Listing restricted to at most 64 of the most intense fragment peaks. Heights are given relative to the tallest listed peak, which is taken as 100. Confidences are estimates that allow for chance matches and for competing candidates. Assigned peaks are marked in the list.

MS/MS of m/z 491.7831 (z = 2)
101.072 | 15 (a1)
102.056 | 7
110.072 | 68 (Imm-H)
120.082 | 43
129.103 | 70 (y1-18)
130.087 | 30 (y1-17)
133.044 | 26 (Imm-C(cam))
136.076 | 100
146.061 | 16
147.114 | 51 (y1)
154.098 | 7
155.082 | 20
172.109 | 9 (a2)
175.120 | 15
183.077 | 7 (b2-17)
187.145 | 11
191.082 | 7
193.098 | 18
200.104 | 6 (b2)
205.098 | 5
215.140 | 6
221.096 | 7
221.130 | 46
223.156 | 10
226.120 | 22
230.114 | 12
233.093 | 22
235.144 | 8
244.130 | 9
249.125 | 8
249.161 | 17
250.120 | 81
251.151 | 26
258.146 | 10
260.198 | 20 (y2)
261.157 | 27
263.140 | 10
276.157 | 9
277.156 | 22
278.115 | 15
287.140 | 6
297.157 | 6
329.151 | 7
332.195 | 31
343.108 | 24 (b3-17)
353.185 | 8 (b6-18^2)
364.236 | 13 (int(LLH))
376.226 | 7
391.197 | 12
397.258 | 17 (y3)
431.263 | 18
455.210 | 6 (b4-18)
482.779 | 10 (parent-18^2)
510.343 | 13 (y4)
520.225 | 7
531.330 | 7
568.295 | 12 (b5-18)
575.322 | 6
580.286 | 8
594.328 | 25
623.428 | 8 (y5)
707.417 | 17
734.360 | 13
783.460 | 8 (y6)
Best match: QAC(+57.02)LLHLK [very high]
PTMs: carbamidomethylation on C3; Chemical formula: C43H75N13O11S; Explained intensity: 35%; Bond coverage: 6 of 7; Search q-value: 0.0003; Organism: Candida albicans; Neutral mass: 981.552 Da; Residues whose order the peaks leave open: Q1-A2
Probable co-eluting peptide: NYLYVANK, charge 2, m/z 492.76; its peaks: 261.157 (y2); 278.115 (b2); 332.195 (y3); 391.197 (b3); 431.263 (y4); 594.328 (y5); 707.417 (y6)

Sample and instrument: This sample is of Candida albicans origin. Isolated mitochondria; filter-aided sample preparation with trypsin digestion on 30 kDa spin filters; LC-MS/MS on an LTQ Orbitrap Elite. Peptides were produced with trypsin as the protease. Instrument = LTQ Orbitrap Elite; fragmentation = HCD.